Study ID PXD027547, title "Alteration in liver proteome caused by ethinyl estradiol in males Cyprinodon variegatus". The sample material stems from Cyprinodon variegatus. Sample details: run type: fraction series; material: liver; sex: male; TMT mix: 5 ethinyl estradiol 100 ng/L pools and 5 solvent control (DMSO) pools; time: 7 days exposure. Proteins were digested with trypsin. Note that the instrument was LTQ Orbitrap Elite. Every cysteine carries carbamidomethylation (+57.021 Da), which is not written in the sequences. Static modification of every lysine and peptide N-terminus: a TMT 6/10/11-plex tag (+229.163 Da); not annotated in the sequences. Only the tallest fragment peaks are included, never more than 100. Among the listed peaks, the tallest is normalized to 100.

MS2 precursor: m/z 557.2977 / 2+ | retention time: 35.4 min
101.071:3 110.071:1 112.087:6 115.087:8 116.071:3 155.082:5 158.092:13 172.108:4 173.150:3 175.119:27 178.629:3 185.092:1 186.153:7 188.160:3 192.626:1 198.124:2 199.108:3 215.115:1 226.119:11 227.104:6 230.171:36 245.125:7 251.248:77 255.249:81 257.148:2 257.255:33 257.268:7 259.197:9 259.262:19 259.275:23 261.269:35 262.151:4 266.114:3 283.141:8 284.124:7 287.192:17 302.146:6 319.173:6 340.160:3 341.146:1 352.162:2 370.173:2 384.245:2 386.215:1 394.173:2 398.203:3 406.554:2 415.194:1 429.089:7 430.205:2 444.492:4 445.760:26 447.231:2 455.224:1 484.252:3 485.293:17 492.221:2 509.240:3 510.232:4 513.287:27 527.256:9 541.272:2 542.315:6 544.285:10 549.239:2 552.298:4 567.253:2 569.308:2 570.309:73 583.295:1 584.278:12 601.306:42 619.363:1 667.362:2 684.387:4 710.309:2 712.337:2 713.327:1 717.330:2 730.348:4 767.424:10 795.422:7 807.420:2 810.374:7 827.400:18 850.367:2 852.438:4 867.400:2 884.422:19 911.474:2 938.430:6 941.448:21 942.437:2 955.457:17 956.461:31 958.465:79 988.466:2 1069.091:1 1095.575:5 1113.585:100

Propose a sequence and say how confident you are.
GPEGPQGSR
Estimated confidence: 0.99

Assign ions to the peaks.
101.071 [immonium Q], 112.087 [immonium R-NH3], 158.092 [y1-NH3], 175.119 [y1], 215.115 [y4-H2O 2+], 230.171 [whole tag], 245.125 [y2-NH3], 259.197 [a1], 262.151 [y2], 266.114 [internal-PEG-H2O], 283.141 [internal-GPQ], 284.124 [internal-PEG], 287.192 [b1], 302.146 [y3-NH3], 319.173 [y3], 340.160 [internal-GPQG], 370.173 [internal-PQGS], 384.245 [b2], 430.205 [y4-NH3], 447.231 [y4], 485.293 [a3], 513.287 [b3], 527.256 [y5-NH3], 542.315 [a4], 544.285 [y5], 552.298 [b4-H2O], 570.309 [b4], 583.295 [y6-H2O], 584.278 [y6-NH3], 601.306 [y6], 667.362 [b5], 712.337 [y7-H2O], 713.327 [y7-NH3], 730.348 [y7], 767.424 [a6], 795.422 [b6], 810.374 [y8-NH3], 827.400 [y8], 852.438 [b7], 1113.585 [precursor]